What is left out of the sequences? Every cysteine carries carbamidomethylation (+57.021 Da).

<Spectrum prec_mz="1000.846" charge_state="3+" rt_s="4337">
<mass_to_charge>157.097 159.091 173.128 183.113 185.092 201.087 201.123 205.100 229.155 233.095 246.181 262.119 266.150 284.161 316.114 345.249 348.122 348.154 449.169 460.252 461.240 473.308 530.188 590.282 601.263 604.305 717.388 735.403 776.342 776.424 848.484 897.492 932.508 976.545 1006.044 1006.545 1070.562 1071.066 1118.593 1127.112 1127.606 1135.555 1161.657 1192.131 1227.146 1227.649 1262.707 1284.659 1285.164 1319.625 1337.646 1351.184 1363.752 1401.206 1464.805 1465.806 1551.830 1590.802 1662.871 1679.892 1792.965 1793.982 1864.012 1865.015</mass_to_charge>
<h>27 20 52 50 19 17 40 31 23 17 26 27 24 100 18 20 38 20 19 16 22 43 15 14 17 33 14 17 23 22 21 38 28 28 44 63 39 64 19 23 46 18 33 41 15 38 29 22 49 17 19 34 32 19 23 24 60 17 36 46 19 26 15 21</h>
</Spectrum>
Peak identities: y3^2 at 173.128 | b2-H2O at 183.113 | int AE at 201.087 | b2 at 201.123 | int TM-CO at 205.100 | y2-NH3 at 229.155 | int TM at 233.095 | y2 at 246.181 | b3-H2O at 284.161 | int DAE at 316.114 | y3 at 345.249 | int TMD at 348.122 | int EFA at 348.154 | int TTMD at 449.169 | int FAIQ at 460.252 | int LEFA at 461.240 | y4 at 473.308 | b6-H2O at 601.263 | y6-H2O at 717.388 | y6 at 735.403 | y14^2 at 776.424 | y7 at 848.484 | y17^2 at 932.508 | y8 at 976.545 | y18^2 at 1006.044 | y18^2 iso1 at 1006.545 | y19^2 at 1070.562 | y19^2 iso1 at 1071.066 | y20-NH3^2 at 1118.593 | y20^2 at 1127.112 | y20^2 iso1 at 1127.606 | y10 at 1161.657 | y22^2 at 1227.146 | y22^2 iso1 at 1227.649 | y11 at 1262.707 | y23^2 at 1284.659 | y23^2 iso1 at 1285.164 | b24-H2O^2 at 1319.625 | y12 at 1363.752 | y13 at 1464.805 | y13 iso1 at 1465.806 | y14 at 1551.830 | y15-NH3 at 1662.871 | y15 at 1679.892 | y16 at 1792.965 | y16 iso1 at 1793.982 | y17 at 1864.012 | y17 iso1 at 1865.015
Assignment: VTTMDAELEFAIQSTTTGKQLFDQVVK
Posterior probability: 0.99
Modified residues: none; Elemental formula: C132H214N32O45S; Intensity explained: 79%; Backbone bonds with an ion: 20 of 26; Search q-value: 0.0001; Stretches of unproven order: V1-T2, T3-M4, A6-E7, G18-K19, F22-D23, V26-K27

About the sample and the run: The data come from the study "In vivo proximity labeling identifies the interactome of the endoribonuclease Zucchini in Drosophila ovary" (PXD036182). In terms of species, the sample is from Drosophila melanogaster. The protease used was trypsin. Which instrument and fragmentation? Orbitrap Eclipse and HCD.